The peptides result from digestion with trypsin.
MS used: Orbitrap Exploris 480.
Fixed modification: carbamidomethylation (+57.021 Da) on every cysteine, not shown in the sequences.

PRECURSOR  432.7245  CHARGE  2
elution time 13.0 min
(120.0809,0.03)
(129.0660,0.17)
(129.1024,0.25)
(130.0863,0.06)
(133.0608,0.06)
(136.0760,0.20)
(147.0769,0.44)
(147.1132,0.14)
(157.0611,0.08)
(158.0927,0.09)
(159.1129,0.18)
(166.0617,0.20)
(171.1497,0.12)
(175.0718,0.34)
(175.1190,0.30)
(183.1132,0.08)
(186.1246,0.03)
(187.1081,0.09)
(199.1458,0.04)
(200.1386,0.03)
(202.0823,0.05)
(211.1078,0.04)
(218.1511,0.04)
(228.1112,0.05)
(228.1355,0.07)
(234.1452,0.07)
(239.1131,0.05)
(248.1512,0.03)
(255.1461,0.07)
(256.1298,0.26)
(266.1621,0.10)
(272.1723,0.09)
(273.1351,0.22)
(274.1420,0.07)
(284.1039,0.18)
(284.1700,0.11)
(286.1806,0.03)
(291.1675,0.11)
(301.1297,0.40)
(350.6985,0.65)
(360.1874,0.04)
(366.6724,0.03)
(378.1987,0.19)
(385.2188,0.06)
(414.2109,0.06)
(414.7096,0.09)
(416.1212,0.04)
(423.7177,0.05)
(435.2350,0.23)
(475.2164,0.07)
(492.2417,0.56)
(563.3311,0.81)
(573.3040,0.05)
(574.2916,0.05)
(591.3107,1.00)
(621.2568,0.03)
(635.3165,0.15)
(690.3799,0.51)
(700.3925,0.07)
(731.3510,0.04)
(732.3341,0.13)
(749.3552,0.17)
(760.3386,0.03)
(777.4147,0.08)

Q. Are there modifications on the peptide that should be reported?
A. No modification to report.

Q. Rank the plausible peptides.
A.
1. SSVVNSGSK, 99%

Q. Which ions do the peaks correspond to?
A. [(147.1132, "y1"), (234.1452, "y2"), (291.1675, "y3"), (378.1987, "y4"), (492.2417, "y5"), (591.3107, "y6"), (690.3799, "y7"), (777.4147, "y8"), (175.0718, "b2"), (274.1420, "b3"), (129.1024, "y1-H2O"), (130.0863, "y1-NH3"), (360.1874, "y4-H2O"), (475.2164, "y5-NH3"), (573.3040, "y6-H2O"), (157.0611, "b2-H2O"), (256.1298, "b3-H2O"), (147.0769, "a2"), (423.7177, "prec-H2O++"), (159.1129, "int SV-CO"), (171.1497, "int VV-CO"), (187.1081, "int SV"), (199.1458, "int VV"), (202.0823, "int NS")]